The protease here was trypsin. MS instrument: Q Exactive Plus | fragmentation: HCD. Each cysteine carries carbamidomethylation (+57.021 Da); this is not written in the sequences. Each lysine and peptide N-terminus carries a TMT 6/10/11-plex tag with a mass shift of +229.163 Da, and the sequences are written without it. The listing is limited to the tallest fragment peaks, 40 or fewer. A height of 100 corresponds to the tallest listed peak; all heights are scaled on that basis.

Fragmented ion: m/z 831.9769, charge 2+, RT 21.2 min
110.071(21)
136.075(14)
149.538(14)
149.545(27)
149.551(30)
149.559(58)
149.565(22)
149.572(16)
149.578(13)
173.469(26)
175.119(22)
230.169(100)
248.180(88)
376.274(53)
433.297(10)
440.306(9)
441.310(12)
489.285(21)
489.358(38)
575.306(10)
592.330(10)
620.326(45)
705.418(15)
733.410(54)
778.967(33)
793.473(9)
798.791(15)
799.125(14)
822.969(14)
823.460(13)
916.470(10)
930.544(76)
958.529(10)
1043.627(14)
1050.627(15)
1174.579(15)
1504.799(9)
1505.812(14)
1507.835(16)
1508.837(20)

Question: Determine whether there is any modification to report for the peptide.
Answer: No, there is none to report.

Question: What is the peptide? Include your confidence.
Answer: SATMLPQTDLK (confidence 99%)

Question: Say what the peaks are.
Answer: 376.274 -> y1; 489.358 -> y2; 930.544 -> y6; 1043.627 -> y7; 489.285 -> b3; 620.326 -> b4; 733.410 -> b5; 958.529 -> b7; 592.330 -> a4; 705.418 -> a5; 822.969 -> precursor-H2O^2; 823.460 -> precursor-NH3^2; 230.169 -> cleaved tag

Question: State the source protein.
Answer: DNA mismatch repair protein msh2-like protein (CTHT_0016610, G0S2B1, Chaetomium thermophilum), residues 245 to 255.

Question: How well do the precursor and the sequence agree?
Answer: theoretical_mz=831.9787; error=-2.1 ppm.